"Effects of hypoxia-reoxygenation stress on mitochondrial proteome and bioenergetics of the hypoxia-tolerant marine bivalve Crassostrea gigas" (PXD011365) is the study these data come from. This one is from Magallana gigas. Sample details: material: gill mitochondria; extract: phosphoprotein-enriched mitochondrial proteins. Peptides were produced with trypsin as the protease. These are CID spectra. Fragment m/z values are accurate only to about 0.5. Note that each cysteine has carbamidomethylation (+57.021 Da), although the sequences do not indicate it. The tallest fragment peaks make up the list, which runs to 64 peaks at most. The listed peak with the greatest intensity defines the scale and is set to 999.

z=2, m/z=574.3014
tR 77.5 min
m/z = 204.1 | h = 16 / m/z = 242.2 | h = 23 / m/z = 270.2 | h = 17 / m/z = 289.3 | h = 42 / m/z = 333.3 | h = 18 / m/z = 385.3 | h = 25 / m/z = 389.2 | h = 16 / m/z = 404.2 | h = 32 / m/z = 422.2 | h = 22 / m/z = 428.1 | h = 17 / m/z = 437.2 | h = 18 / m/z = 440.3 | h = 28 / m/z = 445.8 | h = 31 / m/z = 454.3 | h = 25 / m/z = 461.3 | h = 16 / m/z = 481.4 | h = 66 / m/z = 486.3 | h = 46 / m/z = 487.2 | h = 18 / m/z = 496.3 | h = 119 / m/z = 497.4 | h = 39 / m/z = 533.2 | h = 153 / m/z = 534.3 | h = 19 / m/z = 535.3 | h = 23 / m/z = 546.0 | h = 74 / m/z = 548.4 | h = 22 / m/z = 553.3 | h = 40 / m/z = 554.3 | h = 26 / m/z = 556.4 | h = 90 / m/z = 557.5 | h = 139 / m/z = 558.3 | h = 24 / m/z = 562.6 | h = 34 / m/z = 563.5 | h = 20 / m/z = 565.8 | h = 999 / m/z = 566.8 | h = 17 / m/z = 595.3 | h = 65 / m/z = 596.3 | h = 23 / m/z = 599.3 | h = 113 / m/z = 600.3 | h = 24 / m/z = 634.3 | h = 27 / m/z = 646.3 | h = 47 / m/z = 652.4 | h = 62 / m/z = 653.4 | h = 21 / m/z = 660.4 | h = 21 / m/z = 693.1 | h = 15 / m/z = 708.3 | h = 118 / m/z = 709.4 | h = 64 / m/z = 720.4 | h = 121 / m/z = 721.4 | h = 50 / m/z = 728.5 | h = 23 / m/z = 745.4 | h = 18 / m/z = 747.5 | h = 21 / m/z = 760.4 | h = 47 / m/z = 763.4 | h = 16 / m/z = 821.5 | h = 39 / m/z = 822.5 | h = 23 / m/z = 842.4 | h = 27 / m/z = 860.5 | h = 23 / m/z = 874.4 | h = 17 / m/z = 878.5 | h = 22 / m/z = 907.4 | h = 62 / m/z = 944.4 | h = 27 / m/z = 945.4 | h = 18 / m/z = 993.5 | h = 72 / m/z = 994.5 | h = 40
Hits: {"GPN(deam)GLLVYEGK": 0.99}
Mods: deamidation on N3
Theoretical neutral mass: 1146.5921 Da
Matched intensity: 54%
Neutral mass: 1146.588 Da
Order taken from the database: G1-P2, Y8-E9, G10-K11
Identified fragments: y2 at 204.1 | y4 at 496.3 | y5 at 595.3 | y6 at 708.3 | y7 at 821.5 | y8 at 878.5 | y9 at 993.5 | b5 at 440.3 | b6 at 553.3 | b7 at 652.4 | b9 at 944.4 | y8-H2O at 860.5 | b5-H2O at 422.2 | b6-H2O at 535.3 | b7-H2O at 634.3 | a3 at 242.2 | p-H2O++ at 565.8 | y5 M+1 at 596.3 | b7 M+1 at 653.4 | y6 M+1 at 709.4 | y7 M+1 at 822.5 | b9 M+1 at 945.4 | y9 M+1 at 994.5